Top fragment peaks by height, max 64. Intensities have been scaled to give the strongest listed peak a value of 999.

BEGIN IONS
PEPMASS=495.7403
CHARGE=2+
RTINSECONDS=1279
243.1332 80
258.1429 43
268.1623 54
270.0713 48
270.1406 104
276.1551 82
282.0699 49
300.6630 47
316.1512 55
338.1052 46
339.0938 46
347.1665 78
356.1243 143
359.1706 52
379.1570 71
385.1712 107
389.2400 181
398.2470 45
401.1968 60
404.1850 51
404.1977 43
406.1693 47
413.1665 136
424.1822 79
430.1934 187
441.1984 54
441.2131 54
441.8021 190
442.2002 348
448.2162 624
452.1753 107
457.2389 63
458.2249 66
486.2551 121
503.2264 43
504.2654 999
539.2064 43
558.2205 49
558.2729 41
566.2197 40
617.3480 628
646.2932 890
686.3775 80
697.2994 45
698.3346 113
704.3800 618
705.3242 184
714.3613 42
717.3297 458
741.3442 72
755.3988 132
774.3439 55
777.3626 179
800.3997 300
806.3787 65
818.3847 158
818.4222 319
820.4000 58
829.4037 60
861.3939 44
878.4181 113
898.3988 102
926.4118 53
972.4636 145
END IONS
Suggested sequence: GDNSIDLEK, firm
Mods: none
Calculated mass: 989.4666 Da
Share of listed intensity explained: 35%
Bonds covered: 6 of 8
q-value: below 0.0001
Observed mass: 989.466 Da
Explained peaks: 276.16 y2 +EK; 389.24 y3 +L; 504.27 y4 +D; 617.35 y5 +I; 704.38 y6 +S; 818.42 y7 +N; 258.14 y2-H2O; 486.26 y4-H2O; 300.66 y5-NH3++; 458.22 y8-H2O++; 270.07 b3-NH3; 316.15 SID internal; 430.19 DNSI internal

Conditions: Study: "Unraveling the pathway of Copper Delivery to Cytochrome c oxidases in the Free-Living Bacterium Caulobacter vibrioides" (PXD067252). Organism of origin: Caulobacter vibrioides NA1000. Washed cell pellets lysed by pressure disruption with 0.01% SDS; FASP with DTT/iodoacetamide and overnight trypsin digestion; nanoElute C18 25 cm nano-LC coupled to timsTOF Pro, DDA-PASEF, Mascot search. Experimental condition: strain: NA1000; material: whole cells. The protease here was trypsin. Spectra were acquired on timsTOF Pro.